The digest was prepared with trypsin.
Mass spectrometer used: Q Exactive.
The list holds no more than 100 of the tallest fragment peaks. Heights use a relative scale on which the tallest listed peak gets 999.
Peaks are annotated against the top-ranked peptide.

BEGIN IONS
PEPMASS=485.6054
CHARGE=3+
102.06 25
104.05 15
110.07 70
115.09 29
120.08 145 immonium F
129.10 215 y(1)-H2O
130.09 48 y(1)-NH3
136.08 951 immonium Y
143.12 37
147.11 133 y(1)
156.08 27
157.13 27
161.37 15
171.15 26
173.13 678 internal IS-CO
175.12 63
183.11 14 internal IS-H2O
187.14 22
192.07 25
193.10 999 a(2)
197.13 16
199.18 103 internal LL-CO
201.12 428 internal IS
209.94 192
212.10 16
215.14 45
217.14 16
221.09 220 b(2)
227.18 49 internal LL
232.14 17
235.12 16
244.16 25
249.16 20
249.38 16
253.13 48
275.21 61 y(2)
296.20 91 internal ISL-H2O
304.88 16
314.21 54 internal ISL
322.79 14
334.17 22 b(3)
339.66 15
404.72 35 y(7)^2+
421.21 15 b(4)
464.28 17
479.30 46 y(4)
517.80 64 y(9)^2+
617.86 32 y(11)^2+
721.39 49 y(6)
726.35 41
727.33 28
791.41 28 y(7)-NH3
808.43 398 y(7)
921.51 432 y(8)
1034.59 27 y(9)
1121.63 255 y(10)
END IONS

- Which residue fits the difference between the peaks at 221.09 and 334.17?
  They sit 113.08 apart, and that matches leucine or isoleucine (L/I) (residue mass 113.08).

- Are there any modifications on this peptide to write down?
  Modifications to report: none.

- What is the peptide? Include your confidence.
  GYISLLSNQGFKK (99%)

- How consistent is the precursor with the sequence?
  We calculate m/z 485.6049, so the error is +1.0 ppm.

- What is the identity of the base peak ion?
  The peak at m/z 193.10 is a(2): the first 2 residues (GY), charge 1+, minus CO.

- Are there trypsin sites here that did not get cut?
  The count is 1, after K12.

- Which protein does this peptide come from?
  Uncharacterized HTH-type transcriptional regulator YydK (yydK, Q45591), residues 73 to 85.